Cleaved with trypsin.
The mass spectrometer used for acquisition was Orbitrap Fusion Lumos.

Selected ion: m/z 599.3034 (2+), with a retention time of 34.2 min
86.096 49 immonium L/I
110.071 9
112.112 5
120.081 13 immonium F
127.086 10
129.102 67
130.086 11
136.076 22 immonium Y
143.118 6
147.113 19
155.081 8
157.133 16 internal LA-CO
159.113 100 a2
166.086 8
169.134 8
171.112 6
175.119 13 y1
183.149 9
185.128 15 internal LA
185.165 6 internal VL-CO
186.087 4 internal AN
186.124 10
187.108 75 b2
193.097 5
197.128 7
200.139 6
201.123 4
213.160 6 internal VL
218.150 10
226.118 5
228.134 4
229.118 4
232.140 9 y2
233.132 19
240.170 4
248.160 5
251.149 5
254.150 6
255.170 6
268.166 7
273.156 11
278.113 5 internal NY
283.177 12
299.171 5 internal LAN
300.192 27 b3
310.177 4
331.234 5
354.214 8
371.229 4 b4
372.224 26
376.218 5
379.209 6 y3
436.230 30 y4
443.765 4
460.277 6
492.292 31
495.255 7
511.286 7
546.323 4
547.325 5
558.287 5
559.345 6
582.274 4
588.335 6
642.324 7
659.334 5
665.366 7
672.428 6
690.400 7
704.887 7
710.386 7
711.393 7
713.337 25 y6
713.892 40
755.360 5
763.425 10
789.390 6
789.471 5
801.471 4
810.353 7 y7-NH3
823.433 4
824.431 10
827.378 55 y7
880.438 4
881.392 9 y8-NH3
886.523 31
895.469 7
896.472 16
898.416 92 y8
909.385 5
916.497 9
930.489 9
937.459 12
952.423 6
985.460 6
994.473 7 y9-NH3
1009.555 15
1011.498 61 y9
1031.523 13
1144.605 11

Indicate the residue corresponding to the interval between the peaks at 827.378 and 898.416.
The spacing comes out at 71.038. That corresponds to alanine (A), residue mass 71.037.

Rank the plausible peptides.
#1 SVLANNYGFGR [secure, 99%]

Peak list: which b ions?
b2, b3 and b4.

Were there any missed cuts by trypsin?
It has none.